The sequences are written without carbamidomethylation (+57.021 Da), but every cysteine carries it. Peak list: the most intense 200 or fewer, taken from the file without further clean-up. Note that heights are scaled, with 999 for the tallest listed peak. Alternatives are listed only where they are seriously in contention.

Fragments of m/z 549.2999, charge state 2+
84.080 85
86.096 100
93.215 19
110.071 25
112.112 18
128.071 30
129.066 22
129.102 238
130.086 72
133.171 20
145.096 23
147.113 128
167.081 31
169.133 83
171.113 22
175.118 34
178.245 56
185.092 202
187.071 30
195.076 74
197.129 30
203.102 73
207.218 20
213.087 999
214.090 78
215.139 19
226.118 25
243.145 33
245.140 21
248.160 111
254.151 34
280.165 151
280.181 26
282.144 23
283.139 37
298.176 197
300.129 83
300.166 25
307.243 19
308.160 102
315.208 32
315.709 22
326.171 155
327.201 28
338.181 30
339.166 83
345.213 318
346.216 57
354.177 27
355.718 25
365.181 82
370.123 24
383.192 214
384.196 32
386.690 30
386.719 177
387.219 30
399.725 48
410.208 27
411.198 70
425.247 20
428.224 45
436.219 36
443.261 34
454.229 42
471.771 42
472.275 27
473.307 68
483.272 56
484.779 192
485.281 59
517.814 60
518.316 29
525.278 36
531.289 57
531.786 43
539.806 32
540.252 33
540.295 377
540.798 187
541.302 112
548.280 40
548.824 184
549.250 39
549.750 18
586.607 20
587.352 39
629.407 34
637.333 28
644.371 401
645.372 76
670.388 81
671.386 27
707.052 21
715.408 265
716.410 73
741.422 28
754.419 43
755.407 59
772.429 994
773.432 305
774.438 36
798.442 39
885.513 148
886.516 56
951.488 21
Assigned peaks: b2 at 213.087; y8 at 772.429; y6 at 644.371; parent-H2O^2 at 540.295; y3 at 345.213; y8 M+1 at 773.432; y7 at 715.408; y1-H2O at 129.102; b4 at 383.192; a2 at 185.092; a3 at 298.176; parent-H2O^2 M+1 at 540.798; y8^2 at 386.719; b3 at 326.171; y9 at 885.513; y1 at 147.113; parent-H2O^2 M+2 at 541.302; y2 at 248.160; b3-H2O at 308.160; imm. L/I at 86.096; imm. K-NH3 at 84.080; int. GAGN at 300.129; b4-H2O at 365.181; b2 M+1 at 214.090; y6 M+1 at 645.372; b2-H2O at 195.076; y7 M+1 at 716.410; y1-NH3 at 130.086; y4 at 473.307; y8-NH3 at 755.407; y3 M+1 at 346.216; y9 M+1 at 886.516; y8-H2O at 754.419; y10^2 at 471.771; b5 at 454.229; y5 at 587.352; b5-H2O at 436.219; y8 M+2 at 774.438; y9^2 at 443.261; int. NK at 243.145; b4 M+1 at 384.196; y8^2 M+1 at 387.219; a1 at 128.071; y3-H2O at 327.201; y10^2 M+1 at 472.275; int. GNK at 300.166; int. GL at 171.113; int. GA at 129.066; b10 at 951.488
Proposed peptides:
1. (+26.02)-EGLGAGNKPTK, probability 0.85
Error: -2.2 ppm | Bonds covered: 10 of 10 | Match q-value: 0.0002 | Measured neutral mass: 1096.585 Da | Order taken from the database: none

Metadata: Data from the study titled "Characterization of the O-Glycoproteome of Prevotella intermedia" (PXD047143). Taxon: Prevotella intermedia ATCC 25611 = DSM 20706. Sample conditions: strain: ATCC 25611. Cleaved with trypsin. Data acquired on Orbitrap Fusion Lumos.